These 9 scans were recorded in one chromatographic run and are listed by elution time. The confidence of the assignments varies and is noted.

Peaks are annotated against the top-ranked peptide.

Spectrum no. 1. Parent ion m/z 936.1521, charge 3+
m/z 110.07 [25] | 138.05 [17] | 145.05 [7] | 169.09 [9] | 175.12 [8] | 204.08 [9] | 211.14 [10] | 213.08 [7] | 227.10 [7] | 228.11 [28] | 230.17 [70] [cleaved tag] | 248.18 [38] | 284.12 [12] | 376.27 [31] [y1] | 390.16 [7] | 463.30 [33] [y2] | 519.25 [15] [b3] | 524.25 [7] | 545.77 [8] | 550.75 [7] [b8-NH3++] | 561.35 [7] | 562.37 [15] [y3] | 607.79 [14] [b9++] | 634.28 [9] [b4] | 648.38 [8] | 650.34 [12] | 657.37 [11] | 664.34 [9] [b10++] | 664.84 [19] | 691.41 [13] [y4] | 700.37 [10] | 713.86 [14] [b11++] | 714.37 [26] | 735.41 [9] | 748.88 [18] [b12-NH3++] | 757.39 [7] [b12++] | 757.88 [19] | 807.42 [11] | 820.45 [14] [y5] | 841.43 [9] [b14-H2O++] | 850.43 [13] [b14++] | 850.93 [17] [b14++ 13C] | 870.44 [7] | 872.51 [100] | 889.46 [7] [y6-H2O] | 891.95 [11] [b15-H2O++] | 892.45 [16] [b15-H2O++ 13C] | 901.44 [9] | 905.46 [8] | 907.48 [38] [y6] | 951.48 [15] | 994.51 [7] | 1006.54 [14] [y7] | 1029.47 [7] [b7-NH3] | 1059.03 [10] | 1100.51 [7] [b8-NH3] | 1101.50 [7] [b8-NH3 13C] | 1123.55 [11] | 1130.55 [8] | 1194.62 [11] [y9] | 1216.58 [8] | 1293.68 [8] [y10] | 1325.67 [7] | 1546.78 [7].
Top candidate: [+229.1629]-SSDN[+0.9840]RQQAPLVSVSTVSEEVSK[+229.1629] (high, 95%)
Modifications: a TMT 6/10/11-plex tag on the N-terminus, deamidation on N4 and a TMT 6/10/11-plex tag on K22; Calculated mass: 2805.4762 Da; Bond coverage: 15 of 21; Order not fixed by the main ion series: S1-D3, R5-P9

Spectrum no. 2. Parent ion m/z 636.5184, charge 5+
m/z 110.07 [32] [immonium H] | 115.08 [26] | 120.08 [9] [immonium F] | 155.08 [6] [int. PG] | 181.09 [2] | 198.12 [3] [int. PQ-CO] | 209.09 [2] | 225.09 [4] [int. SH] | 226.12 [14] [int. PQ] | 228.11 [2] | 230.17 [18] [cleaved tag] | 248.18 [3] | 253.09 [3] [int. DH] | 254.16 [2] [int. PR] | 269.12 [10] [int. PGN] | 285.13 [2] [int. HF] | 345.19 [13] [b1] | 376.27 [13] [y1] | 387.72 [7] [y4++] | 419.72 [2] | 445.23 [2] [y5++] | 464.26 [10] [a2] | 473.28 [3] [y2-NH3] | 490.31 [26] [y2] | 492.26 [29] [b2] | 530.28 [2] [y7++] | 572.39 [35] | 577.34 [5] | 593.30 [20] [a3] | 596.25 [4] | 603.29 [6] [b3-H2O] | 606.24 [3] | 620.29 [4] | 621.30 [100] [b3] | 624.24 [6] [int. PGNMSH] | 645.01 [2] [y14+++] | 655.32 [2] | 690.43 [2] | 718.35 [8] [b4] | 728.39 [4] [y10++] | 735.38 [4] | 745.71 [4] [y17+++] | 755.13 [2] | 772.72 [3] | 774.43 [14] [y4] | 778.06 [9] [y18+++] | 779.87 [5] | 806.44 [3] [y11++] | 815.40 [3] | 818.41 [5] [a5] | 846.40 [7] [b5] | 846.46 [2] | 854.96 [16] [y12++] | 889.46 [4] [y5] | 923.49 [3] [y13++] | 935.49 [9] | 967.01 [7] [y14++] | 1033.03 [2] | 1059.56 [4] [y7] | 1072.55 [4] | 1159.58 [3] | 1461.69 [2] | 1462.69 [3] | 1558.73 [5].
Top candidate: [+229.1629]-DFEPQPGNMSHPRPWLGLDHFNK[+229.1629] picked at isotope +1 (high, 90%); alternatively [+229.1629]-DFEPQPGN[+0.9840]MSHPRPWLGLDHFNK[+229.1629] (very low, 10%)
A deamidated peptide is hard to tell from a heavier isotope of the unmodified one.
Modifications: a TMT 6/10/11-plex tag on the N-terminus and a TMT 6/10/11-plex tag on K23; Calculated mass: 3176.6020 Da; Bond coverage: 16 of 22; Order not fixed by the main ion series: G7-M9, P14-L16, G17-L18, H20-F21

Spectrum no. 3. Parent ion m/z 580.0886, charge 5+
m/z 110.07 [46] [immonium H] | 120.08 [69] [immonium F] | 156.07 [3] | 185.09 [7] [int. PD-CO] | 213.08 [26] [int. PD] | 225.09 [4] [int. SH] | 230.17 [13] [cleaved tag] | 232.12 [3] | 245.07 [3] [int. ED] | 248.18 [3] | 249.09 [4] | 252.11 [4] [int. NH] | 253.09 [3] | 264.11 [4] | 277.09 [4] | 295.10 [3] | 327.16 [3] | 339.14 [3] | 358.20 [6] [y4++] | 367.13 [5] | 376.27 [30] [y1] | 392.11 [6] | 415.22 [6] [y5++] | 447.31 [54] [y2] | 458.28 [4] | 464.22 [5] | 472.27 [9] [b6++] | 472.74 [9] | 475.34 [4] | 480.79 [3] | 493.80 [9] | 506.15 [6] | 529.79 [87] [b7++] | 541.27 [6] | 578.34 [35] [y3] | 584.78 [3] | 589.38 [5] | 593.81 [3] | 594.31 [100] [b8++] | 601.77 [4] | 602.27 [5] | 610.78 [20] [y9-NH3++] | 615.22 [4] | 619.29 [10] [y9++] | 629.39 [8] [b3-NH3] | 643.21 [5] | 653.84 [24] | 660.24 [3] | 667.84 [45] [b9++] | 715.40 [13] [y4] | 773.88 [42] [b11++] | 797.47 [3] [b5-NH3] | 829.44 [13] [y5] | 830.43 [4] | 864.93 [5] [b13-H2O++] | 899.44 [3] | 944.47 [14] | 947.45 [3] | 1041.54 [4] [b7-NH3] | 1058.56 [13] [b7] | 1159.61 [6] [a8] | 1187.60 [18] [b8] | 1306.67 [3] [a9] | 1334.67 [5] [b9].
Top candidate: [+229.1629]-LRFPAEDEFPDLSSHN[-17.0265]NHMAK[+229.1629] (moderate, 70%)

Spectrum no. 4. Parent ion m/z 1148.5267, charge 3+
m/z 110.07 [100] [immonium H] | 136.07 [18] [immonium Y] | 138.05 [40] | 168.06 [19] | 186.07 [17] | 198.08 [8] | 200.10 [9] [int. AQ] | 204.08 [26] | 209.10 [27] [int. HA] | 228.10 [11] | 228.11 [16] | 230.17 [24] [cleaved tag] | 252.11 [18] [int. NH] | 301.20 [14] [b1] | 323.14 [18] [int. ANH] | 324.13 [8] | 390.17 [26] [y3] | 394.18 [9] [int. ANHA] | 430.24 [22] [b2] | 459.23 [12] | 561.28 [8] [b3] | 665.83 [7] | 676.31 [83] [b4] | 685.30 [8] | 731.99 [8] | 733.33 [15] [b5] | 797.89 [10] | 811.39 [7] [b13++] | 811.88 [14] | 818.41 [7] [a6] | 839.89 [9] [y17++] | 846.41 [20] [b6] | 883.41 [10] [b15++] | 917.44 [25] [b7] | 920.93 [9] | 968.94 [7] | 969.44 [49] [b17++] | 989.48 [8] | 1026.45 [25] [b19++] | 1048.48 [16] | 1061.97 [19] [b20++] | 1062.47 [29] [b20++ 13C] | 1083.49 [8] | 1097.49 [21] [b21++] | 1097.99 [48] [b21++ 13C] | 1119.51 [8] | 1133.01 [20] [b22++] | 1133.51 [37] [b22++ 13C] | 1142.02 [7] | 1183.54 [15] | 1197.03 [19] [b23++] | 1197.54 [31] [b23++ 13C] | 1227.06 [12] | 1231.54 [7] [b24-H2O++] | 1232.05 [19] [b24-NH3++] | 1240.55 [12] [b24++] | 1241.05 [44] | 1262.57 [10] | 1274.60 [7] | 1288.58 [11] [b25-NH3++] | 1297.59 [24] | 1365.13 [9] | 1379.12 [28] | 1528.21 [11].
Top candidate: [+229.1629]-AEMN[+0.9840]GLAAQGRYEGSGDGGAAAQSLYIANHAY (very high, 98%)
Modifications: a TMT 6/10/11-plex tag on the N-terminus and deamidation on N4; Calculated mass: 3442.6051 Da; Bond coverage: 17 of 31; Order not fixed by the main ion series: A8-E13, G14-S15, G16-D17, L25-N29, H30-Y32

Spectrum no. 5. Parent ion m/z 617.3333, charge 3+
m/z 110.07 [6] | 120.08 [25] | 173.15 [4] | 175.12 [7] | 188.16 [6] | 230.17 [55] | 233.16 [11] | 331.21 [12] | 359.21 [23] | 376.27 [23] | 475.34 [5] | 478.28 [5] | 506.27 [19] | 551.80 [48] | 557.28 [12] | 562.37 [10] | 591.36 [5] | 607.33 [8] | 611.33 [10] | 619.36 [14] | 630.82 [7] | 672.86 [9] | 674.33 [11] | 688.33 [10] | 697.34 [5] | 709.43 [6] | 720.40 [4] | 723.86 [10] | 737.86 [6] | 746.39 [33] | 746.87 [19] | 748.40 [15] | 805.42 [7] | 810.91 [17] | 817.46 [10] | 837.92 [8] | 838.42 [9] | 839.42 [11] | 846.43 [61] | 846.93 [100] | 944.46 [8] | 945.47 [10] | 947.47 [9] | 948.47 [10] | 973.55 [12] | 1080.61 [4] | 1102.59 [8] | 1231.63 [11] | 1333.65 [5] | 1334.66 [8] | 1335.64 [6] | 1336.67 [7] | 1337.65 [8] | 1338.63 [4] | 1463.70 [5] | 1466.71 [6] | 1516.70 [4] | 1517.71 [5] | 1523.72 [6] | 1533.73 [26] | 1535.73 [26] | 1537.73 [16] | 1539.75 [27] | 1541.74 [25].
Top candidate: no confident match

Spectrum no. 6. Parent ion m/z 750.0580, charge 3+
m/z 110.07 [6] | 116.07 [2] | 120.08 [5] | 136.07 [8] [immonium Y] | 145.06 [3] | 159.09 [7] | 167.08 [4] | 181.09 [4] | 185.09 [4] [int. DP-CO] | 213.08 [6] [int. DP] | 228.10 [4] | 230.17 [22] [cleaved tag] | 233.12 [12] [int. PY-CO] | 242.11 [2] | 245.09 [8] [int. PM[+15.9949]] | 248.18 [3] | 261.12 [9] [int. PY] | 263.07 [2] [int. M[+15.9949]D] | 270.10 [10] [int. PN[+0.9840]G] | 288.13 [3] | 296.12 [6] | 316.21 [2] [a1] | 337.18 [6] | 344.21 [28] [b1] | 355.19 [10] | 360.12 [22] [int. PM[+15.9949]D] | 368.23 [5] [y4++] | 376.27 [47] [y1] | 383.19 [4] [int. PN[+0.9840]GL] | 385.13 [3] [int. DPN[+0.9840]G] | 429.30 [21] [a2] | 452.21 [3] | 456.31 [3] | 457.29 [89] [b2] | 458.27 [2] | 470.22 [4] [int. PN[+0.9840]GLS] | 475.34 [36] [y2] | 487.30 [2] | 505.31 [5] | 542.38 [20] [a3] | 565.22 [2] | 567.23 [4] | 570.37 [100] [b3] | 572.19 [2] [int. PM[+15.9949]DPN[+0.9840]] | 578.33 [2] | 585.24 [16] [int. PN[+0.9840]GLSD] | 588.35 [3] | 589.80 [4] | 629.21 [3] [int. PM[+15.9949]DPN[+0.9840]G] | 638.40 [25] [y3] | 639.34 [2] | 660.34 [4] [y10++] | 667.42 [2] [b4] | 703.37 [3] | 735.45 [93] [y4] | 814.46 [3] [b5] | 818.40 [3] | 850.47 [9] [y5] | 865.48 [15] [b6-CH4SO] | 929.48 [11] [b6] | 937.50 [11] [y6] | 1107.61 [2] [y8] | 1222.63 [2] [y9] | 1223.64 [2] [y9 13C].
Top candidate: [+229.1629]-NLIPM[+15.9949]DPN[+0.9840]GLSDPYVK[+229.1629] (very high, 98%)
Modifications: a TMT 6/10/11-plex tag on the N-terminus, oxidation on M5, deamidation on N8 and a TMT 6/10/11-plex tag on K16; Calculated mass: 2247.1863 Da; Bond coverage: 14 of 15; Order not fixed by the main ion series: G9-L10

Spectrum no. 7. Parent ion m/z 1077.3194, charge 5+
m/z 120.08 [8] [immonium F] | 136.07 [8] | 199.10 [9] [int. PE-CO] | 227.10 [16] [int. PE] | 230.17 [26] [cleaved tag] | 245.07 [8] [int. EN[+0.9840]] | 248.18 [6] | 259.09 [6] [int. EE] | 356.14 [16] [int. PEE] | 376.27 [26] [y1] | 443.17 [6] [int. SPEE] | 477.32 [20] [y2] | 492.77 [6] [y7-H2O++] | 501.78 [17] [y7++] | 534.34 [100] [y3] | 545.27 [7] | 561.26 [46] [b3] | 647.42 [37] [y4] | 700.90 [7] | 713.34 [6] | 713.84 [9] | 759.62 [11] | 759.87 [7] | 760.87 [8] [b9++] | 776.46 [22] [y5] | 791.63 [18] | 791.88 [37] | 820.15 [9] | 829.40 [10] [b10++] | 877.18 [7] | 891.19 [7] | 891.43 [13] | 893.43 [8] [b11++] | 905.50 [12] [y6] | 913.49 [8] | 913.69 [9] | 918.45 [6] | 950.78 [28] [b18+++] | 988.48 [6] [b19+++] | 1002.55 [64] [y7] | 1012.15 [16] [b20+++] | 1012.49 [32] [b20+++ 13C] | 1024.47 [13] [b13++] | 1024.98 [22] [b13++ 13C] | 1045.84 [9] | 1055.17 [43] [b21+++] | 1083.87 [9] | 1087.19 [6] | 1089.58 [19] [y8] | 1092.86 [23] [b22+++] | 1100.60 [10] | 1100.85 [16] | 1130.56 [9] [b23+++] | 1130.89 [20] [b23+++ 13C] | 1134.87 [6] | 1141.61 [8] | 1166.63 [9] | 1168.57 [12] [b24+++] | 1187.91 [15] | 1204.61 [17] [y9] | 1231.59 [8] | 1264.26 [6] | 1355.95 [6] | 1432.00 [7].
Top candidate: [+229.1629]-SEN[+0.9840]GETWK[+229.1629]EHQFDSK[+229.1629]NEDLAELLNGMDEELDSPEELGTK[+229.1629] picked at isotope +1 (moderate, 65%); alternatively [+229.1629]-SEN[+0.9840]GETWK[+229.1629]EHQFDSK[+229.1629]NEDLAELLN[+0.9840]GMDEELDSPEELGTK[+229.1629] (very low, 20%)

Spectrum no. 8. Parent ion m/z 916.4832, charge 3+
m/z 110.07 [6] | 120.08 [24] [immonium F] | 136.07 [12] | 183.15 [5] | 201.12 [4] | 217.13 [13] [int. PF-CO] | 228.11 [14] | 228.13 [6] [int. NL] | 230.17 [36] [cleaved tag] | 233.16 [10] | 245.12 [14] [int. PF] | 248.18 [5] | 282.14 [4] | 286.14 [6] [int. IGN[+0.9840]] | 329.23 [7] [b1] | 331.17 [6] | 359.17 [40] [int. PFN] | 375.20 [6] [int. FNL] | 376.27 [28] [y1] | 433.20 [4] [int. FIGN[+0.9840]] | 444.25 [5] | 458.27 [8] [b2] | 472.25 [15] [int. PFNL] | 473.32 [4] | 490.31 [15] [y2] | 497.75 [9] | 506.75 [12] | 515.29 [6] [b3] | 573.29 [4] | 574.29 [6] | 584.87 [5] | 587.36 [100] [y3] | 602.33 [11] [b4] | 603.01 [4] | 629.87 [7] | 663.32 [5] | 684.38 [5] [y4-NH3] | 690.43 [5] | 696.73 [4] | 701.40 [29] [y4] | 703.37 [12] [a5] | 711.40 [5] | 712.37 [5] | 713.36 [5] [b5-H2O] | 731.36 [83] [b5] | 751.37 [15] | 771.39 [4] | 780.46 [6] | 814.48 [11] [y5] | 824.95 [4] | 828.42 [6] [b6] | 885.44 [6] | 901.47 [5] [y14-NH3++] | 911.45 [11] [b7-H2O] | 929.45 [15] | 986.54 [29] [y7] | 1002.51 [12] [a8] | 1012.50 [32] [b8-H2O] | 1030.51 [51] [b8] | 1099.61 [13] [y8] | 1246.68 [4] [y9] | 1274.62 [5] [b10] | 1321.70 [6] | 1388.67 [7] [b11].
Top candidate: [+229.1629]-VEGSEPTTPFNLFIGN[+0.9840]LNPNK[+229.1629] (high, 95%)
Modifications: a TMT 6/10/11-plex tag on the N-terminus, deamidation on N16 and a TMT 6/10/11-plex tag on K21; Calculated mass: 2746.4583 Da; Bond coverage: 17 of 20; Order not fixed by the main ion series: P9-F10, G15-N16

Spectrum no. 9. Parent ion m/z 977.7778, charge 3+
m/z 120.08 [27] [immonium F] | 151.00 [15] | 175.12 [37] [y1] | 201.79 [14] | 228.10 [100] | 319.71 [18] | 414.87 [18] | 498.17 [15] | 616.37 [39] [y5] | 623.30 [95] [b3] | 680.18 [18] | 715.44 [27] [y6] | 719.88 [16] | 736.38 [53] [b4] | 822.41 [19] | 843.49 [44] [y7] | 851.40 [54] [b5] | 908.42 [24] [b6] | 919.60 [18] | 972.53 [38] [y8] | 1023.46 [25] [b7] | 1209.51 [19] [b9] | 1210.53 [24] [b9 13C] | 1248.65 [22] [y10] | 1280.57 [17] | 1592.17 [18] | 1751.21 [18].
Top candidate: [+229.1629]-MFDLN[+0.9840]GDGEVDMEEFEQVQSIIR (very high, 99%)
Modifications: a TMT 6/10/11-plex tag on the N-terminus and deamidation on N5; Calculated mass: 2930.3517 Da; Bond coverage: 12 of 22; Order not fixed by the main ion series: M1-D3, G8-E9, V10-E13, E14-F15, Q19-I22

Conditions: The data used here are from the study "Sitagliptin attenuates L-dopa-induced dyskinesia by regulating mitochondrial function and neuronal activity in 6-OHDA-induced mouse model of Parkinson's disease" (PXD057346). Biological source: Mus musculus. Sample conditions: run type: fraction series; material: striatum; mixed conditions: vehicle + L-dopa and sitagliptin + L-dopa; fraction: fraction 09. Enzyme used for proteolysis: trypsin. Acquisition: HCD on Orbitrap Exploris 240.